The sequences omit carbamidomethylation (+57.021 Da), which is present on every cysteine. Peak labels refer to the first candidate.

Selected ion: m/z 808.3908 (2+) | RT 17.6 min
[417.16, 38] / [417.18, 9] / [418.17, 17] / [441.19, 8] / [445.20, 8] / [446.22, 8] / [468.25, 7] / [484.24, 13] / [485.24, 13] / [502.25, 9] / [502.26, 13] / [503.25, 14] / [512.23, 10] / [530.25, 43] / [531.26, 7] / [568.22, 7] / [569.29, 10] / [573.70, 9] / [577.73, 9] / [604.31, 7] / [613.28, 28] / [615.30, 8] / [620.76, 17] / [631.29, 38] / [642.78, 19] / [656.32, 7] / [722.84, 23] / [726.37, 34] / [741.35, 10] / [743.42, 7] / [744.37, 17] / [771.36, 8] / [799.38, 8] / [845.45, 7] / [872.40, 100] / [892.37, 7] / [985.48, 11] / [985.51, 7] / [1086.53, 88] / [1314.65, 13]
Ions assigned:
mz,ion
468.25,y4
569.29,y5 +T
656.32,y6 +S
771.36,y7 +D
872.40,y8 +T
985.48,y9 +I
1086.53,y10 +T
1314.65,y12 +DI
417.16,b4
530.25,b5 +I
631.29,b6 +T
744.37,b7 +I
484.24,y9-H2O^2+
512.23,b5-H2O
613.28,b6-H2O
726.37,b7-H2O
502.25,a5
799.38,precursor-H2O^2+
Best match: TAEDITITDSTSFSK
Match confidence: 0.99
PTMs: none
Molecular formula: C68H110N16O29
Mass error: +2.8 ppm
Explained intensity: 67%
Bonds covered: 9 of 14
From protein: Acyl carrier protein (C5L36_0C02225, A0A099P845)
Protein's organism: Pichia kudriavzevii
Neutral mass: 1614.767 Da

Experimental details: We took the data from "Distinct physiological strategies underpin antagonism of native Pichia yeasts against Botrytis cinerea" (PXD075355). Species listed for the study: Pichia kudriavzevii and Pichia kluyveri. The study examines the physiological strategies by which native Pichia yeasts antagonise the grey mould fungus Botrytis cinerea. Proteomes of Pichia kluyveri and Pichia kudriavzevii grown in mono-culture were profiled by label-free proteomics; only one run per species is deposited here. Experimental condition: material: cells from culture; treatment: mono-culture. Cleavage enzyme: trypsin. The experiment used timsTOF Pro as its mass spectrometer.